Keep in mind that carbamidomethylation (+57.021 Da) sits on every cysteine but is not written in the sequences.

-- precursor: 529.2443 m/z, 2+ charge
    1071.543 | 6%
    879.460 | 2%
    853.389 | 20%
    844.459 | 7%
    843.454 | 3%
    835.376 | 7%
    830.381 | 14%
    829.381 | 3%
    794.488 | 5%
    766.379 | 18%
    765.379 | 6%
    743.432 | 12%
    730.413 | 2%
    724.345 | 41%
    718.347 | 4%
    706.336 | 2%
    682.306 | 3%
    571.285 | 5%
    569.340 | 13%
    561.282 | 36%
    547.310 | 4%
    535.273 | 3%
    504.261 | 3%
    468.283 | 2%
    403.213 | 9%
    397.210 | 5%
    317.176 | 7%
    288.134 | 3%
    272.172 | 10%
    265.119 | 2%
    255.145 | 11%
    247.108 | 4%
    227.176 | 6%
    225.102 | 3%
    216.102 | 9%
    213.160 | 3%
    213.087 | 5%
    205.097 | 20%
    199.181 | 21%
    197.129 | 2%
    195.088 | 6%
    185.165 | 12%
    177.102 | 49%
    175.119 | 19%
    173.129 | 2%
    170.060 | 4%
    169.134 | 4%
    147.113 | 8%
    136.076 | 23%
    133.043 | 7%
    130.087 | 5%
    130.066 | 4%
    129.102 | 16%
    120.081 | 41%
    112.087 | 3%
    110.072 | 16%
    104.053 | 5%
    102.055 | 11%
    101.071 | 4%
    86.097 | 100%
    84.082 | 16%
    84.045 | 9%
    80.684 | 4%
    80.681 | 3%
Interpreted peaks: 84.045 imm E-H2O, 102.055 imm E, 104.053 imm M, 112.087 imm R-NH3, 120.081 imm F, 136.076 imm Y, 175.119 y(1), 177.102 a(2), 205.097 b(2), 255.145 y(2)-NH3, 272.172 y(2), 403.213 y(3), 504.261 y(4), 561.282 y(5), 706.336 y(6)-H2O, 724.345 y(6), 835.376 y(7)-H2O, 853.389 y(7)
Ranking:
1. GFEYGTMPR - 99%
Formula: C47H68N12O14S; Monoisotopic mass: 1056.4699 Da; Precursor mass error: +4.0 ppm; Backbone bonds with an ion: 7 of 8; Species: Schistosoma mansoni; Residues the ladder does not order: G1-F2

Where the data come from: The sample was obtained from Schistosoma mansoni. The protein sample was treated with trypsin for digestion.